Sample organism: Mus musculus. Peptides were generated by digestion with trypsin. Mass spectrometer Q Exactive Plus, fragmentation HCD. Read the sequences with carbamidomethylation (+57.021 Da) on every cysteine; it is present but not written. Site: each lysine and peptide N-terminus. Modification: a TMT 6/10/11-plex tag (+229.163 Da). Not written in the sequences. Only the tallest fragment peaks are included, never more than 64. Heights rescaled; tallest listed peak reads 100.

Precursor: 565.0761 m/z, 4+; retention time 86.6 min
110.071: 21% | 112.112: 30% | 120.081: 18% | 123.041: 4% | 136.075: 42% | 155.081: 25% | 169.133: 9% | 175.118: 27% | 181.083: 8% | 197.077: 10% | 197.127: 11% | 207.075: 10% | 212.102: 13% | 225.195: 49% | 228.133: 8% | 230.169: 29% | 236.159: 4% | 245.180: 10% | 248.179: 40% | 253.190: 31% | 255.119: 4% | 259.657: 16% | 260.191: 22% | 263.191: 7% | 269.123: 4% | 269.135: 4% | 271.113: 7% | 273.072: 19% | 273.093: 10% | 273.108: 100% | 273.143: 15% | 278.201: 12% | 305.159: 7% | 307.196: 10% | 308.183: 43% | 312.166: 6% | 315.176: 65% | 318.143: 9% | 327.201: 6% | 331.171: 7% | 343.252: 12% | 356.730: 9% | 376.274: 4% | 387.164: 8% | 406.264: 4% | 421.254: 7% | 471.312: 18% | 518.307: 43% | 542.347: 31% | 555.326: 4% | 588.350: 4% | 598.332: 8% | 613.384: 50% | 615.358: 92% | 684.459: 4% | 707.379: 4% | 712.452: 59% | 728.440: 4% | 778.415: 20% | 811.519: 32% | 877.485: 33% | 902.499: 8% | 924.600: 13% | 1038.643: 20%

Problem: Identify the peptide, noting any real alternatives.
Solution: LQAAVVLNPGYSSIPPVFR [99%]

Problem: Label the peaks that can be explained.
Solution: y1 175.118 | y3 421.254 | y4 518.307 | y4²⁺ 259.657 | y5 615.358 | y5²⁺ 308.183 | y6 728.440 | y8 902.499 | b1 343.252 | b2 471.312 | b3 542.347 | b4 613.384 | b5 712.452 | b6 811.519 | b7 924.600 | b8 1038.643 | y2-NH3 305.159 | y5-NH3 598.332 | a5 684.459 | internal PG 155.081 | internal PV-CO 169.133 | internal PV 197.127 | internal NP 212.102 | internal LN 228.133 | internal NPG 269.123 | internal PGY 318.143 | internal VLN 327.201 | F immonium 120.081 | Y immonium 136.075 | intact tag 230.169

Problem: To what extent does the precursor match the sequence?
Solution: Against the calculated m/z of 565.0781, the error is -3.6 ppm.

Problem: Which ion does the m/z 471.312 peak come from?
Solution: m/z 471.312 is labelled b2, which refers to the first 2 residues (LQ), charge 1+.

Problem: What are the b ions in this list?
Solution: b1, b2, b3, b4, b5, b6, b7 and b8.